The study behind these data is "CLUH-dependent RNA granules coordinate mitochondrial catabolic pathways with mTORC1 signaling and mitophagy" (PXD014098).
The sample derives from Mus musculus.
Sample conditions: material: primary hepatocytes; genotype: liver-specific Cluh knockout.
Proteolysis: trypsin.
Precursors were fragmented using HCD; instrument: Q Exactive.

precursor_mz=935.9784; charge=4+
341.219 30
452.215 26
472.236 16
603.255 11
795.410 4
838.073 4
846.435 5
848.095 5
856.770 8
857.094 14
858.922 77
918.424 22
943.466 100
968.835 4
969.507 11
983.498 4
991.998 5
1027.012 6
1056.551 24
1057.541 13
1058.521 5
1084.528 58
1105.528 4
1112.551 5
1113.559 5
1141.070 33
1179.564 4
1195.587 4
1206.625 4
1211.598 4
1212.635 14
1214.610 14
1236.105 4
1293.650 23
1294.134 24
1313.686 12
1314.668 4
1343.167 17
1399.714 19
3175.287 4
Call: LRMEELWRASDSLEPPAADLFTGVLPNNYNPPK
Reliability: 0.90
Modifications: none; Elemental formula: C168H258N44O51S; Theoretical neutral mass: 3739.8668 Da; Error: +4.7 ppm; Matched intensity: 73%; Organism: Mus musculus
Ions assigned: 341.219 is y3; 943.466 is y8; 472.236 is y8²⁺; 1056.551 is y9; 1212.635 is y11; 1313.686 is y12; 858.922 is b14²⁺; 1027.012 is b18²⁺; 1084.528 is b19²⁺; 1141.070 is b20²⁺; 1214.610 is b21²⁺; 1293.650 is b23²⁺; 1343.167 is b24²⁺; 1399.714 is b25²⁺; 452.215 is internal PPAAD; 603.255 is internal PNNYN